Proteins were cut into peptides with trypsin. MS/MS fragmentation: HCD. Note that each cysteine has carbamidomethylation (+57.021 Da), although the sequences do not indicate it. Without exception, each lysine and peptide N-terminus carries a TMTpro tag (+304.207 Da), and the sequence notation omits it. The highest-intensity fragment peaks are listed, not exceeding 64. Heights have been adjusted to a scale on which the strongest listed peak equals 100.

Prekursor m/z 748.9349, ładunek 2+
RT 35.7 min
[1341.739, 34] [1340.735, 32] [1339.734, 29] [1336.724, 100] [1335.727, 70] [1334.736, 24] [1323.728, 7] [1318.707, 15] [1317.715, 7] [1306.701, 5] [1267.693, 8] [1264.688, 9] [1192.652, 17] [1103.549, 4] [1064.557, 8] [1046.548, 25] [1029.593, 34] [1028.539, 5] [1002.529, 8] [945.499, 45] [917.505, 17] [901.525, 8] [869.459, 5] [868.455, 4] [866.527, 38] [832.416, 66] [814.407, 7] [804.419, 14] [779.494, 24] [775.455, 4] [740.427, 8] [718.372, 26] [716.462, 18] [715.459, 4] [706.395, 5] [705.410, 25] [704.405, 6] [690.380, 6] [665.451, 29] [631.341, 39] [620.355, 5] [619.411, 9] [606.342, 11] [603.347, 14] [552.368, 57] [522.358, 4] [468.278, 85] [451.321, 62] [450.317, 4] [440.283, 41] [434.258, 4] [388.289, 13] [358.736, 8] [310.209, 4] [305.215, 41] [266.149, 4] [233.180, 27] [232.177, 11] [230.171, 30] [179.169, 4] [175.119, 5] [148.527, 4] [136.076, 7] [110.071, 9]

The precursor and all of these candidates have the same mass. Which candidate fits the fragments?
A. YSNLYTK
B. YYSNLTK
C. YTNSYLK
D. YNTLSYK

B, that is, YYSNLTK. Matched b and y ions per candidate: 6 for A, 12 for B, 4 for C and 4 for D.

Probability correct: 99%
Fragment ions:
136.076 Y immonium
305.215 whole tag
440.283 a1
451.321 y1
468.278 b1
552.368 y2
603.347 a2
631.341 b2
665.451 y3
690.380 a3
718.372 b3
740.427 p-NH3++
779.494 y4
804.419 a4
814.407 b4-H2O
832.416 b4
866.527 y5
917.505 a5
945.499 b5
1028.539 b6-H2O
1029.593 y6
1046.548 b6